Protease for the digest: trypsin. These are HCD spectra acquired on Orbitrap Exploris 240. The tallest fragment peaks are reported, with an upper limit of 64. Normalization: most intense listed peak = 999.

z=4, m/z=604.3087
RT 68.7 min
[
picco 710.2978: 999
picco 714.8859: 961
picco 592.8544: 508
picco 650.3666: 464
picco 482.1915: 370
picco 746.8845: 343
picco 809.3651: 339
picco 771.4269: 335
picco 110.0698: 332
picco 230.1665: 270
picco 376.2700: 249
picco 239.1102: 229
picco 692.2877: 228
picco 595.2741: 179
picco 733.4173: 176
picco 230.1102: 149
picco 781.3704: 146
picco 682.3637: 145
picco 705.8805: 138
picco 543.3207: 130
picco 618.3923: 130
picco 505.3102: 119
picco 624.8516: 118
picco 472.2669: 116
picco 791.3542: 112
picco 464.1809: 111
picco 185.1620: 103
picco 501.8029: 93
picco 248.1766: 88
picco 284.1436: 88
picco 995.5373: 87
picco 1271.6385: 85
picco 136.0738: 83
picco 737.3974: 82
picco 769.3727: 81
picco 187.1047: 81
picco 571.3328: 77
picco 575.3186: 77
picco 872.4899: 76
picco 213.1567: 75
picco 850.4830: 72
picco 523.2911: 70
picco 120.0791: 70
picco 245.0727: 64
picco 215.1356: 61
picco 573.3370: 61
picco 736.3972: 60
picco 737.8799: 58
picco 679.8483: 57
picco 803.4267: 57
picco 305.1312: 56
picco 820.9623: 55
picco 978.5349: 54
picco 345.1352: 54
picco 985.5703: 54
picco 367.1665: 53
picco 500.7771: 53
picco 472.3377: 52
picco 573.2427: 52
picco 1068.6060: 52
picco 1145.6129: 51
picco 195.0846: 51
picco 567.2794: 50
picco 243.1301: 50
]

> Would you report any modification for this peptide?
Yes, it carries oxidation on M12 and a TMT 6/10/11-plex tag on K18.

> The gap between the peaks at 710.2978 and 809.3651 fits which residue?
Gap: 99.0673 | Match: valine (V) | Residue mass: 99.0684

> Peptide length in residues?
Number of residues: 18.

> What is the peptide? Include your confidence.
HTQDIDVIEDVM[Oxidation]LRDLEK[TMT6plex]
P(correct): 0.99

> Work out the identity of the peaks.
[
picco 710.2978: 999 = b6
picco 714.8859: 961 = y10-CH4SO 2+
picco 592.8544: 508 = y8-CH4SO 2+
picco 650.3666: 464 = y9-CH4SO 2+
picco 482.1915: 370 = b4
picco 746.8845: 343 = y10 2+
picco 809.3651: 339 = b7
picco 771.4269: 335 = y11-CH4SO 2+
picco 110.0698: 332 = immonium H
picco 230.1665: 270 = tag ion
picco 376.2700: 249 = y1
picco 239.1102: 229 = b2
picco 692.2877: 228 = b6-H2O
picco 595.2741: 179 = b5
picco 733.4173: 176 = y4
picco 230.1102: 149 = int TQ
picco 781.3704: 146 = a7
picco 682.3637: 145 = y9 2+
picco 705.8805: 138 = ?
picco 543.3207: 130 = y7-CH4SO 2+
picco 618.3923: 130 = y3
picco 505.3102: 119 = y2
picco 624.8516: 118 = y8 2+
picco 472.2669: 116 = ?
picco 791.3542: 112 = b7-H2O
picco 464.1809: 111 = b4-H2O
picco 185.1620: 103 = int VI-CO
picco 501.8029: 93 = y6 2+
picco 248.1766: 88 = ?
picco 284.1436: 88 = ?
picco 995.5373: 87 = ?
picco 1271.6385: 85 = ?
picco 136.0738: 83 = ?
picco 737.3974: 82 = ?
picco 769.3727: 81 = ?
picco 187.1047: 81 = ?
picco 571.3328: 77 = ?
picco 575.3186: 77 = y7 2+
picco 872.4899: 76 = y5-NH3
picco 213.1567: 75 = int VI
picco 850.4830: 72 = ?
picco 523.2911: 70 = ?
picco 120.0791: 70 = ?
picco 245.0727: 64 = int ED
picco 215.1356: 61 = int IE-CO
picco 573.3370: 61 = ?
picco 736.3972: 60 = ?
picco 737.8799: 58 = y10-H2O 2+
picco 679.8483: 57 = ?
picco 803.4267: 57 = y11 2+
picco 305.1312: 56 = ?
picco 820.9623: 55 = ?
picco 978.5349: 54 = ?
picco 345.1352: 54 = int TQD
picco 985.5703: 54 = y6-NH3
picco 367.1665: 53 = b3
picco 500.7771: 53 = ?
picco 472.3377: 52 = ?
picco 573.2427: 52 = ?
picco 1068.6060: 52 = ?
picco 1145.6129: 51 = ?
picco 195.0846: 51 = ?
picco 567.2794: 50 = a5
picco 243.1301: 50 = int IE
]

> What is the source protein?
Endonuclease domain-containing 1 protein (Endod1, Q8C522), residues 239 to 256.

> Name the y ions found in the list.
y1, y2, y3, y4, y6, y7, y8, y9, y10 and y11.

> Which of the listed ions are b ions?
b2, b3, b4, b5, b6 and b7.

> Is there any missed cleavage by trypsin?
1 in total, after R14.